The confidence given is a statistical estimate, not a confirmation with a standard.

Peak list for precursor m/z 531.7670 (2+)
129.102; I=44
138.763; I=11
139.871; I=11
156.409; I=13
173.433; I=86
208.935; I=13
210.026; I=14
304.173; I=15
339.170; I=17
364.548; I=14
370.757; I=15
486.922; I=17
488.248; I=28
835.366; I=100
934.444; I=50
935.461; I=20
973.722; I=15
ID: KVSMEPSER, 90%
PTMs: none; Chemical formula: C43H75N13O16S; Mass error: +1.8 ppm; Matched intensity: 37%; Cleavages seen: 3 of 8; Residues whose order the peaks leave open: S3-E5, P6-R9
Explained peaks: 835.37 is y7 | 934.44 is y8 | 488.25 is y4

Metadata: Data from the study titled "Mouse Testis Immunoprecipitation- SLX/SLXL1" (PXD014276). The sample is from Mus musculus. The sample: material: testis lysate; treatment: SLX/SLXL1 antibody immunoprecipitation. The protein sample was treated with trypsin for digestion. MS/MS fragmentation: HCD.